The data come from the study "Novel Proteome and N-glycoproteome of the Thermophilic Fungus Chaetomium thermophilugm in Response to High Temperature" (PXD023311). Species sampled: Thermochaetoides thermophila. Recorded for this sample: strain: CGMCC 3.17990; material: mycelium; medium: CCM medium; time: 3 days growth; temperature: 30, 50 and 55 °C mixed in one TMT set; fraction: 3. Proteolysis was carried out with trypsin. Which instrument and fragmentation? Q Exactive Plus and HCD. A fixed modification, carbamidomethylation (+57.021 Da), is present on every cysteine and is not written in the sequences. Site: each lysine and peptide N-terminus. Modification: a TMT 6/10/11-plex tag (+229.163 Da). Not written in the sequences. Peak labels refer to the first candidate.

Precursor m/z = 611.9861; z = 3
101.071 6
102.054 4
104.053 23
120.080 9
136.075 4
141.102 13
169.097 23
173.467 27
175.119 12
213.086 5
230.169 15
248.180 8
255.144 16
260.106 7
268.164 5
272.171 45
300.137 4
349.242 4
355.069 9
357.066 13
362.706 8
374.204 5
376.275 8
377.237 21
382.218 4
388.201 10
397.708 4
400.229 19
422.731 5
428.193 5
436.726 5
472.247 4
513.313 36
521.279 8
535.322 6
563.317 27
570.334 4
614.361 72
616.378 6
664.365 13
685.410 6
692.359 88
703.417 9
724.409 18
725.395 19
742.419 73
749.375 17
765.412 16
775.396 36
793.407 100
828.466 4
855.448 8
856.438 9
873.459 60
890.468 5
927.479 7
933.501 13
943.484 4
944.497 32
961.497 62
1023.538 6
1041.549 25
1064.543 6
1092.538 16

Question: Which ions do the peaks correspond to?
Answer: 101.071: immonium Q, 102.054: immonium E, 104.053: immonium M, 120.080: immonium F, 141.102: int. PA-CO, 169.097: int. PA, 175.119: y1, 230.169: whole tag, 255.144: y2-NH3, 260.106: int. MQ, 272.171: y2, 300.137: int. PAM, 349.242: a1, 362.706: y6-H2O 2+, 377.237: b1, 382.218: y3-H2O, 400.229: y3, 428.193: int. PAMQ, 513.313: y4, 521.279: y9 2+, 535.322: a2, 563.317: b2, 614.361: y5, 664.365: a3, 692.359: b3, 724.409: y6-H2O, 725.395: y6-NH3, 742.419: y6, 765.412: a4, 775.396: b4-H2O, 793.407: b4, 855.448: y7-H2O, 856.438: y7-NH3, 873.459: y7, 933.501: a6, 943.484: b6-H2O, 944.497: y8, 961.497: b6, 1023.538: y9-H2O, 1041.549: y9, 1064.543: a7, 1092.538: b7

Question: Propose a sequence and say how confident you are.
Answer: FWETPAMQTLQPR
Posterior probability: 0.99

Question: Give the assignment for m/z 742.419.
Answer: That peak, m/z 742.419, is y6: the last 6 residues (QTLQPR), charge 1+.

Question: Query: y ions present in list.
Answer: y1, y2, y3, y4, y5, y6, y7, y8 and y9.

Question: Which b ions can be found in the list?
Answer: b1, b2, b3, b4, b6 and b7.

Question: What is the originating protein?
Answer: Glucose-methanol-choline oxidoreductase N-terminal domain-containing protein (CTHT_0047270, G0S9V1, Chaetomium thermophilum), residues 520 to 532.